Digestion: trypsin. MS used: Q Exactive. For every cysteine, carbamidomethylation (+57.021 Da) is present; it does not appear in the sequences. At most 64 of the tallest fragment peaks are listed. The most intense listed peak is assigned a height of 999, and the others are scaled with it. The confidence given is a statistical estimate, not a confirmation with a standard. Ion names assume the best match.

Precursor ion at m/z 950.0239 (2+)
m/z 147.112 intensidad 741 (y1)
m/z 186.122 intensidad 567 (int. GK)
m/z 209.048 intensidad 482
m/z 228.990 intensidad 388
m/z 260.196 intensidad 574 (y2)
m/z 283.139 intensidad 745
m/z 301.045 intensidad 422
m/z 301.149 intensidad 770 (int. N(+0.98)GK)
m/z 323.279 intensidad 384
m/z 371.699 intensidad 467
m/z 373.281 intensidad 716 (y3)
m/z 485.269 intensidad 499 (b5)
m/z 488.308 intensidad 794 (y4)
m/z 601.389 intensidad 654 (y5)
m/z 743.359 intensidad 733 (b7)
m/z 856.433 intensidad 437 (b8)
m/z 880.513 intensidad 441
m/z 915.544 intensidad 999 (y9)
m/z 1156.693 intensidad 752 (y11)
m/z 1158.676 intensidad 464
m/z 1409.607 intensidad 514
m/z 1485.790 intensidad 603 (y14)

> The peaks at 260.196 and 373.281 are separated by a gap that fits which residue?
The spacing comes out at 113.085. That corresponds to leucine or isoleucine (L/I), residue mass 113.084.

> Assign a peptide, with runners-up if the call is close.
IN(+0.98)GKAEEIQGGTVLDLLK (fairly high)